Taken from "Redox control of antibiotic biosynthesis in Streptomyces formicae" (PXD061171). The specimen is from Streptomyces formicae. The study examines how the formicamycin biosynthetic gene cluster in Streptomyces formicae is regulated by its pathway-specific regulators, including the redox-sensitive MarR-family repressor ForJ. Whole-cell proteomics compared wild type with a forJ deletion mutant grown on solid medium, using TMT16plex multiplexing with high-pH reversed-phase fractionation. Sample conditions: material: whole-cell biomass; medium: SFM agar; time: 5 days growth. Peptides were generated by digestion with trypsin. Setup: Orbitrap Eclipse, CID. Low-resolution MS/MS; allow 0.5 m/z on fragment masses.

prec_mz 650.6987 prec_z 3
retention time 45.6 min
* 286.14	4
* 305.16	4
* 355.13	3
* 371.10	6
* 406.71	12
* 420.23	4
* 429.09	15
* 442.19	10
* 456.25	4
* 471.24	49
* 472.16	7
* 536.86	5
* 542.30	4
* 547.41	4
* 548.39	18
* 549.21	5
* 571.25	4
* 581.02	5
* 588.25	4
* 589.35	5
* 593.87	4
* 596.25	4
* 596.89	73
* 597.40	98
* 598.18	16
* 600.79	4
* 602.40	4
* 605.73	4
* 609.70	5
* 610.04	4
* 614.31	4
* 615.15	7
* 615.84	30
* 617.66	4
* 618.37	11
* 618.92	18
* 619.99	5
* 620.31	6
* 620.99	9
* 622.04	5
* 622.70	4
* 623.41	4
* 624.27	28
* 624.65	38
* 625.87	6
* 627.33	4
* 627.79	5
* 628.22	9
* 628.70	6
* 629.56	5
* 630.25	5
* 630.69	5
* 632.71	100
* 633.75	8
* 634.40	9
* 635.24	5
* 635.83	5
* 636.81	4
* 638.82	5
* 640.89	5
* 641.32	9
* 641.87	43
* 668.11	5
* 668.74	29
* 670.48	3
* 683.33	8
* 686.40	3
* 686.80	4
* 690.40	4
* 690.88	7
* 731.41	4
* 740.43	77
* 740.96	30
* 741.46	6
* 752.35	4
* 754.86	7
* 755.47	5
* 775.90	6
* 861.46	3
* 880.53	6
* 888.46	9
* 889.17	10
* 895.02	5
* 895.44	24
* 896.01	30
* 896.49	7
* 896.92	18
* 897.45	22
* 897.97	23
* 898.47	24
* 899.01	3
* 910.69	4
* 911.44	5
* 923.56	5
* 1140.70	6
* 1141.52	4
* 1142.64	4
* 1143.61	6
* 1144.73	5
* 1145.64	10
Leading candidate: (tmtpro)-HEVAAVVTRPDAPAGR
How sure: very strong
Other possibilities: n/a
Modified residues: a TMTpro tag on the N-terminus; Elemental formula: C78[13C]7H141N25[15N]2O25; Monoisotopic mass: 1949.0767 Da; Precursor mass error: -1.3 ppm; Protein's organism: Streptomyces formicae; Precursor neutral mass: 1949.074 Da; Residues the ladder does not order: V7-R9, P10-D11, A12-G15
Marked peaks: y5 = 471.24; y7 = 683.33; y13^2 = 641.32; b1 = 442.19; b2 = 571.25; b3 = 670.48; b5^2 = 406.71; b6 = 911.44; b9^2 = 634.40; b11^2 = 740.43; b15^2 = 888.46; y5 iso1 = 472.16